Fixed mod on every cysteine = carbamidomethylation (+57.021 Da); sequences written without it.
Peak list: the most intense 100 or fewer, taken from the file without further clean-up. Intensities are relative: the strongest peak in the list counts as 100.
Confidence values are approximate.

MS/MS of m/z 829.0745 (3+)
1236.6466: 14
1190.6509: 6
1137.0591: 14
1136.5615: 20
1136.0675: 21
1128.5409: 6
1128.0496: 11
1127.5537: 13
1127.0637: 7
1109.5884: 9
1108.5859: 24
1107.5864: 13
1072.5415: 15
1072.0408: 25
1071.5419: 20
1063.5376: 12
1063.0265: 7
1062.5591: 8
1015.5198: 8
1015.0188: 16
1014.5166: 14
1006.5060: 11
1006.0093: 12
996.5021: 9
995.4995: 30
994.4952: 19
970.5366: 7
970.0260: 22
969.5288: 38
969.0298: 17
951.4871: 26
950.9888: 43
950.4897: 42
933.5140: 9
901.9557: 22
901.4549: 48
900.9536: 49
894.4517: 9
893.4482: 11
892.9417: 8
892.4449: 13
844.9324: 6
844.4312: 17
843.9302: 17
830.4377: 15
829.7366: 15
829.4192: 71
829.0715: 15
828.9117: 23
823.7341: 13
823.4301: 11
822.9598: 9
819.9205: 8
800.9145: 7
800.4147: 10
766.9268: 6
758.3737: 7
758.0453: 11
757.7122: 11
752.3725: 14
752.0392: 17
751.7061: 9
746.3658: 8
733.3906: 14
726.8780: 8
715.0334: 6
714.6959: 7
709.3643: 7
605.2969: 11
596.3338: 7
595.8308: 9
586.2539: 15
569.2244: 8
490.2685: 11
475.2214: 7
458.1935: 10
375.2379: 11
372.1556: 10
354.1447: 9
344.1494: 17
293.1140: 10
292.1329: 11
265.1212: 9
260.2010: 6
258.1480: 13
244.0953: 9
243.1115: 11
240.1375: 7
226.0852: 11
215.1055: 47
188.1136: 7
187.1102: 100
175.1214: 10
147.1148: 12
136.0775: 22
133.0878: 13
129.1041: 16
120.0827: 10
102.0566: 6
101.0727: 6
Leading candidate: DVENQVNSFFDKETVKDDVTR (confidence 99%)
Elemental formula: C106H165N29O40 | Theoretical neutral mass: 2484.1769 Da | Matched intensity: 63% | Bond coverage: 16 of 20 | From protein: MapZ extracellular domain-containing protein (RAK27_18605, A0AAW9KBY0) | Residues: 170-190 | Observed mass: 2484.202 Da | Order not fixed by the main ion series: D1-V2, F10-D11, T14-V15, V19-T20
Peak labels: Q immonium = 101.0727; E immonium = 102.0566; F immonium = 120.0827; y(1) = 175.1214; a(2) = 187.1102; a(2) isotope = 188.1136; b(2) = 215.1055; internal EN-H2O = 226.0852; internal NQ = 243.1115; internal EN = 244.0953; b(3) = 344.1494; internal ENQ-H2O = 354.1447; internal ENQ = 372.1556; y(3) = 375.2379; b(4) = 458.1935; y(4) = 490.2685; b(5)-NH3 = 569.2244; b(5) = 586.2539; y(10)^2+ = 595.8308; y(10)^2+ isotope = 596.3338; y(5) = 605.2969; y(18)^3+ = 714.6959; y(18)^3+ isotope = 715.0334; y(12)^2+ = 726.8780; y(6) = 733.3906; y(19)^3+ = 757.7122; y(19)^3+ isotope = 758.0453; y(19)^3+ 2nd isotope = 758.3737; y(13)^2+ = 800.4147; y(13)^2+ isotope = 800.9145; precursor^3+ = 829.0715; y(14)^2+ = 843.9302; y(14)^2+ isotope = 844.4312; y(14)^2+ 2nd isotope = 844.9324; y(15)-NH3^2+ = 892.4449; y(15)-NH3^2+ isotope = 892.9417; y(15)^2+ = 900.9536; y(15)^2+ isotope = 901.4549; y(15)^2+ 2nd isotope = 901.9557; y(8) = 933.5140; y(16)^2+ = 950.4897; y(16)^2+ isotope = 950.9888; y(16)^2+ 2nd isotope = 951.4871; y(17)-NH3^2+ = 1006.0093; y(17)-NH3^2+ isotope = 1006.5060; y(17)^2+ = 1014.5166; y(17)^2+ isotope = 1015.0188; y(17)^2+ 2nd isotope = 1015.5198; y(9) = 1062.5591; y(18)-NH3^2+ = 1063.0265; y(18)-NH3^2+ isotope = 1063.5376; y(18)^2+ = 1071.5419; y(18)^2+ isotope = 1072.0408; y(18)^2+ 2nd isotope = 1072.5415; y(19)-H2O^2+ = 1127.0637; y(19)-NH3^2+ = 1127.5537; y(19)-NH3^2+ isotope = 1128.0496; y(19)^2+ = 1136.0675; y(19)^2+ isotope = 1136.5615; y(19)^2+ 2nd isotope = 1137.0591; y(10) = 1190.6509
Probable second peptide in the scan: VGTYQLTEENNFLK, 2+, precursor 828.43. Ions: y(1) = 147.1148; b(3) = 258.1480; y(2) = 260.2010; y(7) = 893.4482; y(8) = 994.4952; y(9) = 1107.5864

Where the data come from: Protein cleavage by trypsin. MS2 spectra: HCD, acquired on Q Exactive HF-X.